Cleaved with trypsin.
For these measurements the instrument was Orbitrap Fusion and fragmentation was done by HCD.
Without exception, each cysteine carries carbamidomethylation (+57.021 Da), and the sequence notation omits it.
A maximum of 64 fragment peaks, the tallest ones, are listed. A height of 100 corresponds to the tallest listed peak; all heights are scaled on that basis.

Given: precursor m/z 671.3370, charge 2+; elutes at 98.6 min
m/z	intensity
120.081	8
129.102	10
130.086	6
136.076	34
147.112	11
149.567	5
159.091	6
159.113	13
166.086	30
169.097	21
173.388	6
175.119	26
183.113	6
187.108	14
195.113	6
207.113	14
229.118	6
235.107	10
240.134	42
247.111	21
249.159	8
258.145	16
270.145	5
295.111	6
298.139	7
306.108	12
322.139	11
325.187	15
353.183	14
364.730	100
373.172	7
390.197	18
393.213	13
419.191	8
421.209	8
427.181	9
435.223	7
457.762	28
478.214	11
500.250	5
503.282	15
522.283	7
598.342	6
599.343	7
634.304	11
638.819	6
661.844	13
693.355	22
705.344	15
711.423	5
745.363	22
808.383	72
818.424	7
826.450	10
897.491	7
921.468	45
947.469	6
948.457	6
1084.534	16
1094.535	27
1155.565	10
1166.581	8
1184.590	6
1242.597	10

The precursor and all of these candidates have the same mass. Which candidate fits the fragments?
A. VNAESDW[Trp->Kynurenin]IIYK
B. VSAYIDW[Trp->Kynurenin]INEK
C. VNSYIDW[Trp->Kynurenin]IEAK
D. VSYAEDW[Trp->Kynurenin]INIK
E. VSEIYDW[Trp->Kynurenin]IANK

Pick B, VSAYIDW[Trp->Kynurenin]INEK. Matched fragment ions of the b and y series: 2 for A, 12 for B, 2 for C, 6 for D and 4 for E.

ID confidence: 90%
Matched peaks: 129.102 (y1-H2O); 130.086 (y1-NH3); 136.076 (Imm-Y); 147.112 (y1); 159.091 (Imm-W); 159.113 (a2); 169.097 (b2-H2O); 187.108 (b2); 207.113 (int AY-CO); 229.118 (int ID); 235.107 (int AY); 240.134 (b3-H2O); 258.145 (b3); 306.108 (int DW[Trp->Kynurenin]); 322.139 (int SAY); 373.172 (y3-NH3); 390.197 (y3); 393.213 (a4); 419.191 (int IDW[Trp->Kynurenin]); 421.209 (b4); 435.223 (int SAYI); 503.282 (y4); 693.355 (y5); 808.383 (y6); 921.468 (y7); 1084.534 (y8); 1155.565 (y9); 1242.597 (y10)